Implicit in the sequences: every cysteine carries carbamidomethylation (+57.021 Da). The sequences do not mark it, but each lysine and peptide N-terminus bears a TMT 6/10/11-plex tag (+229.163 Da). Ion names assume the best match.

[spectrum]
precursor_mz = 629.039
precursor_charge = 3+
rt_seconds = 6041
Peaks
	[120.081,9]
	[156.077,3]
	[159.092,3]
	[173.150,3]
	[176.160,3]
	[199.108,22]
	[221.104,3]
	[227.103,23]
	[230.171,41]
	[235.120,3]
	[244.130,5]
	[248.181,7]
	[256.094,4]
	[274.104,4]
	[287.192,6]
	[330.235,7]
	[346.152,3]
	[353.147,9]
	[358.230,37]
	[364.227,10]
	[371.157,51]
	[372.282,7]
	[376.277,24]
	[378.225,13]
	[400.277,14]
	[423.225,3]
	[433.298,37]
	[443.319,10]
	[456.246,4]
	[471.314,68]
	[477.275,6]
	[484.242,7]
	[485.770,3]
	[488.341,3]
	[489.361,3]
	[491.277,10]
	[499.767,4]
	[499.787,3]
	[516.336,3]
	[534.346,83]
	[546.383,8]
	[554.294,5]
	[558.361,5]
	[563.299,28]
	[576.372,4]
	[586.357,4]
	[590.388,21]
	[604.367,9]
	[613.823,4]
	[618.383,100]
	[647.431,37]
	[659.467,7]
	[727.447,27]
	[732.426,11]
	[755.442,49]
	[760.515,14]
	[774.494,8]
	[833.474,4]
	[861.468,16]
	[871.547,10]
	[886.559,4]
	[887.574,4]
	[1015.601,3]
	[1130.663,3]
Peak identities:
y1 +K	376.277
y2 +G	433.298
y3 +T	534.346
y4 +I	647.431
y5 +L	760.515
y8 +P[+15.9949]EQ	1130.663
b1 +Q	358.230
b2 +L	471.314
b3 +F	618.383
b4 +H	755.442
b4 2+	378.225
b7 2+ +P[+15.9949]EQ	563.299
y3-H2O	516.336
y6-NH3	871.547
b7-H2O 2+	554.294
a1	330.235
a2	443.319
a3	590.388
a4	727.447
internal P[+15.9949]EQ-H2O	353.147
internal P[+15.9949]EQ	371.157
internal P[+15.9949]EQL	484.242
imm. F	120.081
tag ion	230.171
Match: QLFHP[+15.9949]EQLITGK (low, 55%)
Observed mass: 1884.095 Da

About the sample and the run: In terms of species, the sample is from Mus musculus. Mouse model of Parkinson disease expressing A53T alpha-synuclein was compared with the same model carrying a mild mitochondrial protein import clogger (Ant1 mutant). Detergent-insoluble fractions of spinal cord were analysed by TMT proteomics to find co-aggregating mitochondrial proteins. Sample details: material: spinal cord, Triton X-100 insoluble fraction; extract: 0.5% Triton X-100 insoluble fraction. Digestion enzyme: trypsin. These spectra were measured on Orbitrap Fusion Lumos.